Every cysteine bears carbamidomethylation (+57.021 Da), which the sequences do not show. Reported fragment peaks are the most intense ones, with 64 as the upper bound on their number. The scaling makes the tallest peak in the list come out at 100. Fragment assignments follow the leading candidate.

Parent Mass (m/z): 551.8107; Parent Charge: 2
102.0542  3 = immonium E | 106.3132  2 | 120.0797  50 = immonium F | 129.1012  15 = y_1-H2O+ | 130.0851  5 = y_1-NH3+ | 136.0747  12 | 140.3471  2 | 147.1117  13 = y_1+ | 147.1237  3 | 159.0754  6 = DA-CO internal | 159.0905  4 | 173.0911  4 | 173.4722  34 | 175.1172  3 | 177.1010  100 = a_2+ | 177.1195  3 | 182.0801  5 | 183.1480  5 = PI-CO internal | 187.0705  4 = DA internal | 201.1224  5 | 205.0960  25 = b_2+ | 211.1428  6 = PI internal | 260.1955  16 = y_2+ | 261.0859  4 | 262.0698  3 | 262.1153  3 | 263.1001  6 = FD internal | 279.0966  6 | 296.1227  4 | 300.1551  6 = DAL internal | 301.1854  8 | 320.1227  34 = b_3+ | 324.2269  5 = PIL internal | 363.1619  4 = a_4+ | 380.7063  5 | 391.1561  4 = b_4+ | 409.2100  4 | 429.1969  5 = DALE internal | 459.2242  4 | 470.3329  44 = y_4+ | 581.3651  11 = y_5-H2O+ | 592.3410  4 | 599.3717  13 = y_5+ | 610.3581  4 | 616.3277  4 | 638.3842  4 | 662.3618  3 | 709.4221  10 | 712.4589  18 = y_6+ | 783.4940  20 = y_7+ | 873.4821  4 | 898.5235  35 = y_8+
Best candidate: GFDALEPILK
Probability: 99%
Elemental formula: C52H83N11O15; Calculated mass: 1101.6070 Da; Precursor error: -0.1 ppm; Intensity explained: 75%; Cleavages seen: 7 of 9; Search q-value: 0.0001; Organism: Labeo rohita; Precursor neutral mass: 1101.607 Da; Stretches of unproven order: G1-F2, P7-I8

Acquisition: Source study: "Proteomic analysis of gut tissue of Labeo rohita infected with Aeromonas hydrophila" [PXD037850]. The sample under study is from Labeo rohita. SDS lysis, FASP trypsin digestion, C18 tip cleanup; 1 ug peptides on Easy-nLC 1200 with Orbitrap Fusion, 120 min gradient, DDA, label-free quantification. Recorded for this sample: material: intestine tissue; treatment: vehicle (PBS injection); time: 48 hours post infection. The proteins were cleaved with trypsin. Mass spectrometer: Orbitrap Fusion. Fragmentation method: HCD.